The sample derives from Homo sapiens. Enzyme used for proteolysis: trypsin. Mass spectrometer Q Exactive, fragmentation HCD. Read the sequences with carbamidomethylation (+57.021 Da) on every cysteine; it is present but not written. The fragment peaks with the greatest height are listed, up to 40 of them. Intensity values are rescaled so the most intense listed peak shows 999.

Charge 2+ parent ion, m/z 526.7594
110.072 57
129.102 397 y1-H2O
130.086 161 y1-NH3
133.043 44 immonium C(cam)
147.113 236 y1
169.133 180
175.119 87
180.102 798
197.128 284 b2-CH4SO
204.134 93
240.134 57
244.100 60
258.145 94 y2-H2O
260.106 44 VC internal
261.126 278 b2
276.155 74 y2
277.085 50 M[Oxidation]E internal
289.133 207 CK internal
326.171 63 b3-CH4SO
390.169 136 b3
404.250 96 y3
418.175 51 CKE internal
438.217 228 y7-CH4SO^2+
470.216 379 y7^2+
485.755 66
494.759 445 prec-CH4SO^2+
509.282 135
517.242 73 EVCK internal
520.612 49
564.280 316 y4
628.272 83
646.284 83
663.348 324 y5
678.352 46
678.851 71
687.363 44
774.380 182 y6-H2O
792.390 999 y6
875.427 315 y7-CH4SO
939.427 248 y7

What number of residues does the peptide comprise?
Length: 8 residues.

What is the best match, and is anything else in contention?
LM[Oxidation]EVCKEK - 99%

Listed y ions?
y1, y2, y3, y4, y5, y6 and y7.

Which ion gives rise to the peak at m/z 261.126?
The peak at m/z 261.126 is b2: the first 2 residues (LM), charge 1+.

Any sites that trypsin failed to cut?
1 missed, following K6.